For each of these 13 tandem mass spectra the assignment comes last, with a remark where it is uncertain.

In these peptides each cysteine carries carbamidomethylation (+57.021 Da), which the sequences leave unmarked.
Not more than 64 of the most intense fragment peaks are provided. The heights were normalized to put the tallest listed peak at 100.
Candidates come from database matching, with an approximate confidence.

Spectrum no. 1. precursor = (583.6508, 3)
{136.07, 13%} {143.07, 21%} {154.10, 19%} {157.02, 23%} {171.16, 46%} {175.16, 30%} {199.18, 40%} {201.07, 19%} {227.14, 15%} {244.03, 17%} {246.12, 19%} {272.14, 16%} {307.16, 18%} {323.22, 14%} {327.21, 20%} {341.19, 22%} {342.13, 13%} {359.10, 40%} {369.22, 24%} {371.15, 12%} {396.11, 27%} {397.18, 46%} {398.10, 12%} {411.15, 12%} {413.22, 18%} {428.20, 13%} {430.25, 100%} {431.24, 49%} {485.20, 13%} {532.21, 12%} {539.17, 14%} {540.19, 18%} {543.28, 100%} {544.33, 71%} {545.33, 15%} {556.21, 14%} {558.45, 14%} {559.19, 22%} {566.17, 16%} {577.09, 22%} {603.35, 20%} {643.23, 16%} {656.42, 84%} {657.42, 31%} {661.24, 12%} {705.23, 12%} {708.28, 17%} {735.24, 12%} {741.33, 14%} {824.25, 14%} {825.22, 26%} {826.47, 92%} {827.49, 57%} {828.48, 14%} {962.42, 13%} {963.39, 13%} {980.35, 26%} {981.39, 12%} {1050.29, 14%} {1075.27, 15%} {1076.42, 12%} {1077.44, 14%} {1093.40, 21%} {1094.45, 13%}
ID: GIGSCGEYVGLLLALAR - 0.99
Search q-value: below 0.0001
Species: Trichodesmium erythraeum
Precursor neutral mass: 1747.931 Da
Peak identities: 175.16 y1 | 246.12 y2 | 359.10 y3 | 430.25 y4 | 543.28 y5 | 272.14 y5++ | 656.42 y6 | 826.47 y8 | 171.16 b2 | 532.21 b6 | 661.24 b7 | 824.25 b8 | 980.35 b10 | 1093.40 b11 | 157.02 y1-H2O | 341.19 y3-H2O | 643.23 b7-H2O | 143.07 a2 | 136.07 imm Y | 657.42 y6 M+1 | 827.49 y8 M+1 | 981.39 b10 M+1 | 1094.45 b11 M+1

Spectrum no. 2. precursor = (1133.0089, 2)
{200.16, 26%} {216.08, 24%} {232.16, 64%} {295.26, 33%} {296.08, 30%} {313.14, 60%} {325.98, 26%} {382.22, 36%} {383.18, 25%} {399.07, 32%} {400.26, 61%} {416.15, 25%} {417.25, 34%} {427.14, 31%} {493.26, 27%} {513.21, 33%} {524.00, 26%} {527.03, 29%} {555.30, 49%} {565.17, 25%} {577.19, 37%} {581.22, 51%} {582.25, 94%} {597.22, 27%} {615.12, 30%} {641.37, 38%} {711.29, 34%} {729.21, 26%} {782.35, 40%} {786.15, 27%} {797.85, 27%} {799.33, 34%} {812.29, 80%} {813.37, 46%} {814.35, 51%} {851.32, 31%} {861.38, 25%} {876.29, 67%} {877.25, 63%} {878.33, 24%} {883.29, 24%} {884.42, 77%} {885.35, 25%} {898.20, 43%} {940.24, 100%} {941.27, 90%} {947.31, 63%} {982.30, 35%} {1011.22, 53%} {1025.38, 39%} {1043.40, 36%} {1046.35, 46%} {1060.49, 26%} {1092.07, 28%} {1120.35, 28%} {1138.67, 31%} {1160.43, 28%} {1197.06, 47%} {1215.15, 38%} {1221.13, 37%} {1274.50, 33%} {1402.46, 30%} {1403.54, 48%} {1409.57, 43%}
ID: QALSQAEAGADIVAPSDM[Oxidation]M[Oxidation]DGR - 0.90
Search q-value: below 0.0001
Species: Trichodesmium erythraeum
Precursor neutral mass: 2264.003 Da
Peak identities: 232.16 y2 | 641.37 y5 | 940.24 y8 | 1011.22 y9 | 1409.57 y13 | 200.16 b2 | 313.14 b3 | 400.26 b4 | 799.33 b8 | 382.22 b4-H2O | 581.22 b6-H2O | 582.25 b6-NH3 | 711.29 b7-NH3 | 782.35 b8-NH3

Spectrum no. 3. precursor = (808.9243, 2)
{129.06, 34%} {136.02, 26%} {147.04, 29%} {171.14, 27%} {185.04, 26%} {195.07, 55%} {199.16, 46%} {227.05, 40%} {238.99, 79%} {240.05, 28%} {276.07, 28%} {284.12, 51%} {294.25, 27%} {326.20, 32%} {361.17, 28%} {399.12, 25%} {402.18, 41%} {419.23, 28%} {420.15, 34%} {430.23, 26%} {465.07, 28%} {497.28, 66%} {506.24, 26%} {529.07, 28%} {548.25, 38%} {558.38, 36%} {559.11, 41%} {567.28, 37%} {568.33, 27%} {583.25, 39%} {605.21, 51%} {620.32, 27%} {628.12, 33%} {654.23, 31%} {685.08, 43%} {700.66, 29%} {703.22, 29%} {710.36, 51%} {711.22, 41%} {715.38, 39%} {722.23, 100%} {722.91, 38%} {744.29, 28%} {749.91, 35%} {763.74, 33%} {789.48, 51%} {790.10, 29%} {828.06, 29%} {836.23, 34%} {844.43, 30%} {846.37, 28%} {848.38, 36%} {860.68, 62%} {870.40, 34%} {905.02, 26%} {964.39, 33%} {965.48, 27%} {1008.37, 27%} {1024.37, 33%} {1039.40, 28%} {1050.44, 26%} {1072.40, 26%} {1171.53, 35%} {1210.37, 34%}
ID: THYQQLLQVNTSGK - 0.90
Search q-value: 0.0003
Species: Trichodesmium erythraeum
Precursor neutral mass: 1615.834 Da
Peak identities: 147.04 y1 | 506.24 y5 | 605.21 y6 | 846.37 y8 | 238.99 b2 | 402.18 b3 | 129.06 y1-H2O | 136.02 imm Y

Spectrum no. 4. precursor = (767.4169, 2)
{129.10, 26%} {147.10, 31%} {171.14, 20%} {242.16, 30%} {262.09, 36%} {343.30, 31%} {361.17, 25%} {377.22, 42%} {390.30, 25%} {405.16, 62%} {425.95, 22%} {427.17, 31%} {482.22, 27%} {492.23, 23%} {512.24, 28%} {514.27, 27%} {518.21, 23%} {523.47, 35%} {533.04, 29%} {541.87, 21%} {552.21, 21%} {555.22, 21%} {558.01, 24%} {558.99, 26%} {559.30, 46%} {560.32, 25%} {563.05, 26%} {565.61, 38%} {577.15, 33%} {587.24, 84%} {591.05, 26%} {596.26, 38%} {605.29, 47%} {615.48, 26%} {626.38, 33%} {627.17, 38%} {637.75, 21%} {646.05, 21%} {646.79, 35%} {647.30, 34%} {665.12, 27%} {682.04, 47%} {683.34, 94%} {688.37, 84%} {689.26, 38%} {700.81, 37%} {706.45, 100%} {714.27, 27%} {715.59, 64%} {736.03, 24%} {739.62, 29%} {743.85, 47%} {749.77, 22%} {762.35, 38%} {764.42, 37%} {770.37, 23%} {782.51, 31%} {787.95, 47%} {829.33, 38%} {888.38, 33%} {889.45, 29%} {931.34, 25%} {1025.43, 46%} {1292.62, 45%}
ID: LQPGLHSIPTEVDK - 0.99
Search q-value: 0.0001
Species: Trichodesmium erythraeum
Precursor neutral mass: 1532.819 Da
Peak identities: 147.10 y1 | 262.09 y2 | 361.17 y3 | 688.37 y6 | 888.38 y8 | 1025.43 y9 | 1292.62 y12 | 646.79 y12++ | 242.16 b2 | 587.24 b11++ | 129.10 y1-H2O | 637.75 y12-H2O++ | 492.23 b5-NH3 | 689.26 y6 M+1

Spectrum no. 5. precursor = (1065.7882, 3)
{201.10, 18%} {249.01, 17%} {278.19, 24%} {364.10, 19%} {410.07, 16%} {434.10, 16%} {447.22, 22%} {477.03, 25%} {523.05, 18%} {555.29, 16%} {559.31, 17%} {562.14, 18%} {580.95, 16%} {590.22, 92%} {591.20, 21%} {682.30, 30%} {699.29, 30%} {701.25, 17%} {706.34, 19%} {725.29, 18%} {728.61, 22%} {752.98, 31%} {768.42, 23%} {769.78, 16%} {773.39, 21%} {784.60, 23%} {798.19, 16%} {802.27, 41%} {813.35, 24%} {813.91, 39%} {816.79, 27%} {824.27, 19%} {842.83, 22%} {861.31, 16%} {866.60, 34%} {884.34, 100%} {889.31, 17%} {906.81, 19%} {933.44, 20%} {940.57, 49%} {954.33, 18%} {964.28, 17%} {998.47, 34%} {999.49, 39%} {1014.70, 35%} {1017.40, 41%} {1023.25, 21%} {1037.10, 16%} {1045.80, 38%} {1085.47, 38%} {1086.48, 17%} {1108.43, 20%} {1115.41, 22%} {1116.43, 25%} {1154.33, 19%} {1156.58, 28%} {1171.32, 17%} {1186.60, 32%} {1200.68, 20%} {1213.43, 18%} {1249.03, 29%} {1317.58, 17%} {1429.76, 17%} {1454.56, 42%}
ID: IYAEMVGYGM[Oxidation]TCDAYHMTSPVPDGEGATR - 0.60 or IYAEM[Oxidation]VGYGMTCDAYHMTSPVPDGEGATR - 0.25
Species: Trichodesmium erythraeum
Precursor neutral mass: 3194.343 Da
Peak identities under the best match: 590.22 y6 | 802.27 y8 | 998.47 y10 | 1085.47 y11 | 1186.60 y12 | 1317.58 y13 | 1454.56 y14 | 477.03 b4 | 884.34 y9-NH3 | 249.01 a2 | 591.20 y6 M+1 | 1086.48 y11 M+1

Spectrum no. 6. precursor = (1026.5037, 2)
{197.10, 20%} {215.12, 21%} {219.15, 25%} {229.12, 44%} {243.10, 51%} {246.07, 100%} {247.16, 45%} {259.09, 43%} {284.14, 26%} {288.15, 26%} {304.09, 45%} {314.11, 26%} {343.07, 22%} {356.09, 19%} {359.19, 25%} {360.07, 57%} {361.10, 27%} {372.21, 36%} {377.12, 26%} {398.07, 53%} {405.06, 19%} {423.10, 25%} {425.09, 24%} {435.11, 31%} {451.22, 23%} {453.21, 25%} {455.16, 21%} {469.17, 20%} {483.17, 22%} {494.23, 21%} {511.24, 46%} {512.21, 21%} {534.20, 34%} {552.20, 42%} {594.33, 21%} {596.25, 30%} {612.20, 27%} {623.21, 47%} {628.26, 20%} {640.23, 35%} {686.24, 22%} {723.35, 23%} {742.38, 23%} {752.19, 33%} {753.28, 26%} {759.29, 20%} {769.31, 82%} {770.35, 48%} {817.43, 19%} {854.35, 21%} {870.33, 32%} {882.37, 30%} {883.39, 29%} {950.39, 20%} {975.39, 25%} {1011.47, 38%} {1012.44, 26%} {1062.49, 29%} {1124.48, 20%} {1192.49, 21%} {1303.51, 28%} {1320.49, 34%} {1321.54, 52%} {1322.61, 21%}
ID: VFGFTPADNLEELEIMNL - 0.90
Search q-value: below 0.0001
Species: Trichodesmium erythraeum
Precursor neutral mass: 2050.993 Da
Peak identities: 246.07 y2 | 377.12 y3 | 304.09 b3 | 451.22 b4 | 552.20 b5 | 1062.49 b10 | 1320.49 b12 | 359.19 y3-H2O | 360.07 y3-NH3 | 229.12 b2-H2O | 534.20 b5-H2O | 817.43 b8-H2O | 1303.51 b12-NH3 | 219.15 a2 | 423.10 a4

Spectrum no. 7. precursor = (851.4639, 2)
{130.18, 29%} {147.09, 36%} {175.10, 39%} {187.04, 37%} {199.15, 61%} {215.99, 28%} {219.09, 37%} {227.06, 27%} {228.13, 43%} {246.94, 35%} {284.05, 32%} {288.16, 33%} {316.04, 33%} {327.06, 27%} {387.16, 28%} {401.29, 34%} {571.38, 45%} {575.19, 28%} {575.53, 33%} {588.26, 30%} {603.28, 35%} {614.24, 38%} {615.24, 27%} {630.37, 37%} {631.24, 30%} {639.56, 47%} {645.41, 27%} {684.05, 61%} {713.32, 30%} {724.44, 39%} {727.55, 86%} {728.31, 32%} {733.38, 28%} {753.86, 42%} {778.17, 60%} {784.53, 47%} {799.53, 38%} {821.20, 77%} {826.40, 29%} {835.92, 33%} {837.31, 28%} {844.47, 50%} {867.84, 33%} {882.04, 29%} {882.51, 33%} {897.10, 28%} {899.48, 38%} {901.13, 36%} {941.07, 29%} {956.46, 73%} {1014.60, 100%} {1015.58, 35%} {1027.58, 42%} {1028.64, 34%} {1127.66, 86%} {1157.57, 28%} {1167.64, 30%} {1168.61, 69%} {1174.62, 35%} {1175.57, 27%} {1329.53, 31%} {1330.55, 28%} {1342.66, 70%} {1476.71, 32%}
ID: DMINTLGIGREEILK - 0.99
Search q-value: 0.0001
Species: Trichodesmium erythraeum
Precursor neutral mass: 1700.913 Da
Peak identities: 147.09 y1 | 844.47 y7 | 1014.60 y9 | 1127.66 y10 | 1342.66 y12 | 246.94 b2 | 575.19 b5 | 1329.53 b12 | 130.18 y1-NH3 | 826.40 y7-H2O | 219.09 a2 | 1015.58 y9 M+1 | 1330.55 b12 M+1

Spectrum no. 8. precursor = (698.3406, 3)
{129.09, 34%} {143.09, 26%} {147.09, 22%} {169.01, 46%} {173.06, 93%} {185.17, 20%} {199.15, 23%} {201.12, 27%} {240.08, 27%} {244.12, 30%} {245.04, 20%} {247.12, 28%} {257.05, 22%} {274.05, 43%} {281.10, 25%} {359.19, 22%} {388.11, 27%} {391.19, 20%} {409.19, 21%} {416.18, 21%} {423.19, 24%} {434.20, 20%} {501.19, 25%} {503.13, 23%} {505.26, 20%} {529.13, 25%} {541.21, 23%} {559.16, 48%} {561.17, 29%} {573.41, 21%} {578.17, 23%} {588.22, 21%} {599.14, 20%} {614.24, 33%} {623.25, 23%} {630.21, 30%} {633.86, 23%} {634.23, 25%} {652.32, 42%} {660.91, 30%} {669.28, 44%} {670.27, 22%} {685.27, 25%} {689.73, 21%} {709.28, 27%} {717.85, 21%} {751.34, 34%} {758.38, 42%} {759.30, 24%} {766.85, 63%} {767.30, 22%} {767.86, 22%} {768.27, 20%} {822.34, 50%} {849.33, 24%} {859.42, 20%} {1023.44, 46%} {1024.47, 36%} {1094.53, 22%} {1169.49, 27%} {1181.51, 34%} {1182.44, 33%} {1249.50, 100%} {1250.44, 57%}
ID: LMQQLPAGGEM[Oxidation]VAVM[Oxidation]ASEAK - 0.85 or LM[Oxidation]QQLPAGGEMVAVM[Oxidation]ASEAK - 0.05
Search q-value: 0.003
Precursor neutral mass: 2092.000 Da
Peak identities under the best match: 147.09 y1 | 434.20 y4 | 505.26 y5 | 652.32 y6 | 751.34 y7 | 822.34 y8 | 599.14 y11++ | 501.19 b4 | 614.24 b5 | 129.09 y1-H2O | 201.12 y2-NH3 | 416.18 y4-H2O | 634.23 y6-H2O

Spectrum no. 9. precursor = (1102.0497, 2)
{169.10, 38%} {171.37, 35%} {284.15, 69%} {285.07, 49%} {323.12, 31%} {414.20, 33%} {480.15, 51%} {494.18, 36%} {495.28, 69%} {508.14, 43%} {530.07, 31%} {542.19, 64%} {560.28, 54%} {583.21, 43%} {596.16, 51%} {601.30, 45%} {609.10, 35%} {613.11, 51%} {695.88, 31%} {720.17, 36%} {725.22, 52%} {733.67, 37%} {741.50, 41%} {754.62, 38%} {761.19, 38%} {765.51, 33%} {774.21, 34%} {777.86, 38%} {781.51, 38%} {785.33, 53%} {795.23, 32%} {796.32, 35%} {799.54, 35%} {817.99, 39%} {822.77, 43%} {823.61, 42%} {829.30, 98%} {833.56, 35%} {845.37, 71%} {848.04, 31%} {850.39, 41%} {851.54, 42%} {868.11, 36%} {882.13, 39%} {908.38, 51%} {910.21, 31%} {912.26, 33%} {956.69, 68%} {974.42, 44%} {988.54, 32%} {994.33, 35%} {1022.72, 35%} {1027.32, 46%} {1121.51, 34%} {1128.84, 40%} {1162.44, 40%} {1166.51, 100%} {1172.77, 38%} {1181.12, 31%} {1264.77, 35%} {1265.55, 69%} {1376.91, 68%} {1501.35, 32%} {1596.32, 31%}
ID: VAIINQGEIVATGSPEEM[Oxidation]SNK - 0.90
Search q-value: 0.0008
Species: Trichodesmium erythraeum
Precursor neutral mass: 2202.085 Da
Peak identities: 495.28 y4 | 850.39 y7 | 994.33 y9 | 1166.51 y11 | 1265.55 y12 | 754.62 y14++ | 284.15 b3

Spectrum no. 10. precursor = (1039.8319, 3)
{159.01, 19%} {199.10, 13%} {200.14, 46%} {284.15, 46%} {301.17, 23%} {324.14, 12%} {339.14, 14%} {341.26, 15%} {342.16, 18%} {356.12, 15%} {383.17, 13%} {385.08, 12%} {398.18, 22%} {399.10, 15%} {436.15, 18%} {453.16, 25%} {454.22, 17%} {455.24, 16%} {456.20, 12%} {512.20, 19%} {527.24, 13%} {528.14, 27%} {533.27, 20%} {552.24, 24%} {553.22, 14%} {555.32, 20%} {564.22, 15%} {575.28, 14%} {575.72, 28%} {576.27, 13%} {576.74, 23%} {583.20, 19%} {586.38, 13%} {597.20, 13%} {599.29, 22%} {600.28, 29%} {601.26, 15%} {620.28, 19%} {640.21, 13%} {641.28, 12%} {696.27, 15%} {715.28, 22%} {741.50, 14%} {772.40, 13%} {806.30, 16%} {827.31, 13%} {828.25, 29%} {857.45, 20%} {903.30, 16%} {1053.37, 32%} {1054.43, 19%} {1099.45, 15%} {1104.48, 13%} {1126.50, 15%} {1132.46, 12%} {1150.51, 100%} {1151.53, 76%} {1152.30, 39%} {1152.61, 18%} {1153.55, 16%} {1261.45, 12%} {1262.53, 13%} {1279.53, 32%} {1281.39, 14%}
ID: NLLGMAIEAGELEDPWVEPPEEVYGMTK - 0.90
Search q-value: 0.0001
Species: Trichodesmium erythraeum
Precursor neutral mass: 3116.474 Da
Peak identities: 436.15 y4 | 599.29 y5 | 827.31 y7 | 1053.37 y9 | 527.24 y9++ | 1150.51 y10 | 575.72 y10++ | 1279.53 y11 | 341.26 b3 | 398.18 b4 | 600.28 b6 | 1099.45 b11 | 1132.46 y10-H2O | 1262.53 y11-NH3 | 324.14 b3-NH3 | 512.20 b5-NH3 | 200.14 a2 | 159.01 imm W | 601.26 b6 M+1 | 1054.43 y9 M+1 | 1151.53 y10 M+1

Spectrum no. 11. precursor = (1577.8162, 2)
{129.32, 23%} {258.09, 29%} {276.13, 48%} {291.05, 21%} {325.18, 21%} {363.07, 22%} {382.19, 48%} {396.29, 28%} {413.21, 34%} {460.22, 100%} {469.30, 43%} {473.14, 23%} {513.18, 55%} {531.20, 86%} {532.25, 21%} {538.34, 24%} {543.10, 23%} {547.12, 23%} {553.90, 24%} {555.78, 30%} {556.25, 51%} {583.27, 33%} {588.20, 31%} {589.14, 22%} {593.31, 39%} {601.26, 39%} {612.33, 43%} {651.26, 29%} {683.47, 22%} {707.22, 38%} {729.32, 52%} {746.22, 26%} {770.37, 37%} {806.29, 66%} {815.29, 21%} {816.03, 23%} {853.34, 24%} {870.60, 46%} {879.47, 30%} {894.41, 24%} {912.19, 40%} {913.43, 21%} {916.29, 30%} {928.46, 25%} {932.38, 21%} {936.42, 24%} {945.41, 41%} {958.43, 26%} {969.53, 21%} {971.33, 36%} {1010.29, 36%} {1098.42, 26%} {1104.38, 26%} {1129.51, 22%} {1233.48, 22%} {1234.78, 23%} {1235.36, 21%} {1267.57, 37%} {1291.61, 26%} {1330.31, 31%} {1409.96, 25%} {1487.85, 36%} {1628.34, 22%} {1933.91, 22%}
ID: GLLGGVGDEGGYAPNLGSNQEALDILIAAIEK - 0.90
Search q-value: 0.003
Species: Trichodesmium erythraeum
Precursor neutral mass: 3153.618 Da
Peak identities: 276.13 y2 | 460.22 y4 | 531.20 y5 | 870.60 y8 | 1098.42 y10 | 912.19 b11 | 258.09 y2-H2O | 1234.78 y24-H2O++ | 651.26 b8-H2O | 894.41 b11-H2O | 1129.51 b13-NH3 | 469.30 a6 | 770.37 a9 | 532.25 y5 M+1

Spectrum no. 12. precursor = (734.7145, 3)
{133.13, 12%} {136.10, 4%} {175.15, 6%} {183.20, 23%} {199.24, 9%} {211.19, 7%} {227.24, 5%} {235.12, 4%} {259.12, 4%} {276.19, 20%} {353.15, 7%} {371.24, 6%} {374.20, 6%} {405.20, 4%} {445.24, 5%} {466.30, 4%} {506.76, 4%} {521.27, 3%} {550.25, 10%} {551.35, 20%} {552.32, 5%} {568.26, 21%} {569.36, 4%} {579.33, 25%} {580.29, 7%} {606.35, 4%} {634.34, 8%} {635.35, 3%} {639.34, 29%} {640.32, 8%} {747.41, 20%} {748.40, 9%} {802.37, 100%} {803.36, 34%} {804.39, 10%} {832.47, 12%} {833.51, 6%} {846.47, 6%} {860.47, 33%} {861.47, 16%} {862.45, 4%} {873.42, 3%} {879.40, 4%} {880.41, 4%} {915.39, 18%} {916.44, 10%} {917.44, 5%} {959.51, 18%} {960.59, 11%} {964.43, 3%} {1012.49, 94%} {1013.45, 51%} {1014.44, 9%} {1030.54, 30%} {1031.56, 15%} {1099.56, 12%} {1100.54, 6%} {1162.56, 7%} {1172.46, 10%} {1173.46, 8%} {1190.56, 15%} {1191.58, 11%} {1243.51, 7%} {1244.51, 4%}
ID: LLSQHPAIVACPIYAYETR - 0.99
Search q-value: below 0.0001
Species: Trichodesmium erythraeum
Precursor neutral mass: 2201.122 Da
Peak identities: 175.15 y1 | 276.19 y2 | 405.20 y3 | 568.26 y4 | 639.34 y5 | 802.37 y6 | 915.39 y7 | 1012.49 y8 | 1172.46 y9 | 1243.51 y10 | 227.24 b2 | 579.33 b5 | 747.41 b7 | 374.20 b7++ | 860.47 b8 | 959.51 b9 | 1030.54 b10 | 1190.56 b11 | 964.43 b17++ | 259.12 y2-NH3 | 550.25 y4-H2O | 199.24 a2 | 551.35 a5 | 832.47 a8 | 136.10 imm Y | 569.36 y4 M+1 | 580.29 b5 M+1 | 640.32 y5 M+1 | 748.40 b7 M+1 | 803.36 y6 M+1 | 861.47 b8 M+1 | 916.44 y7 M+1 | 960.59 b9 M+1 | 1013.45 y8 M+1 | 1031.56 b10 M+1 | 1173.46 y9 M+1 | 1191.58 b11 M+1 | 1244.51 y10 M+1

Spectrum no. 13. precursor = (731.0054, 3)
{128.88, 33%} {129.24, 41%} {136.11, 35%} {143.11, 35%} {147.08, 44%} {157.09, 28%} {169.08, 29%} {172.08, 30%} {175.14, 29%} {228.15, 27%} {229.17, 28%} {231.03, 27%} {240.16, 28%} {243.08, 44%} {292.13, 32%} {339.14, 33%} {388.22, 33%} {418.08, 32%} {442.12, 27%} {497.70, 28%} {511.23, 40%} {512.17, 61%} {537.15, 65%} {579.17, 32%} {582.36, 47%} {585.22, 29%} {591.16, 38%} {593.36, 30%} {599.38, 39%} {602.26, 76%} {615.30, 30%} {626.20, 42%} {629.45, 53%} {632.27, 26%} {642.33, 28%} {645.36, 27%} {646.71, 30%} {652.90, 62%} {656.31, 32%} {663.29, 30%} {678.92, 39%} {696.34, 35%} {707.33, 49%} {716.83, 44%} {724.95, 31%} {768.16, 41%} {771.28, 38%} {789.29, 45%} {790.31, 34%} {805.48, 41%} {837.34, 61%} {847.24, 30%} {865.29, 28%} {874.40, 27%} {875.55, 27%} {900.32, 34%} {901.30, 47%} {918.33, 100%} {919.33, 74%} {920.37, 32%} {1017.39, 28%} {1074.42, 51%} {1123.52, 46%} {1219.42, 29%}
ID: [Gln->pyro-Glu]-QQEGNDENGLAQDLLQNGHK - 0.90
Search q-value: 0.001
Species: Trichodesmium erythraeum
Precursor neutral mass: 2189.994 Da
Peak identities: 147.08 y1 | 228.15 y4++ | 696.34 y6 | 1123.52 y10 | 240.16 b2 | 874.40 y16-H2O++

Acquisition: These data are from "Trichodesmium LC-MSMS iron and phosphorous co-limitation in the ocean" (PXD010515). The sample was obtained from Trichodesmium erythraeum IMS101. The sample: strain: IMS101. Digestion was done with trypsin. Recorded on Orbitrap Fusion. Fragment m/z values are accurate only to about 0.5.